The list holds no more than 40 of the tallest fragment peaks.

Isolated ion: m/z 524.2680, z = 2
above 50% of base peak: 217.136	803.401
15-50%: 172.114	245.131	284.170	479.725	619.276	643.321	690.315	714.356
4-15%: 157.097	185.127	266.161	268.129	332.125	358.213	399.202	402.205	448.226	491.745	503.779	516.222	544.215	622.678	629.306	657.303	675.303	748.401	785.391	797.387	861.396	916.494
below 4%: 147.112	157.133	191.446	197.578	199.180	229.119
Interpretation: MILAGYDHK - 99%
Mods: none | Elemental formula: C47H74N12O13S | Mass error: -0.4 ppm | Intensity explained: 64% | Backbone bonds with an ion: 7 of 8 | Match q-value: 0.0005 | Observed mass: 1046.521 Da
Assigned peaks:
147.112 y1
157.133 internal LA-CO
185.127 internal LA
217.136 a2
245.131 b2
266.161 y2-H2O
284.170 y2
358.213 b3
399.202 y3
402.205 y7++
619.276 y5
690.315 y6
785.391 y7-H2O
803.401 y7
916.494 y8

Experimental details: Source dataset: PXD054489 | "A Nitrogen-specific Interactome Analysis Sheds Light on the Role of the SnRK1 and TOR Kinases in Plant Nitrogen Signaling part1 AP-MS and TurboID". organism=Arabidopsis thaliana. The sample: strain: PSB-D cell culture; material: cell suspension culture cells. Cleavage enzyme: trypsin. Mass spectrometer used: Q Exactive.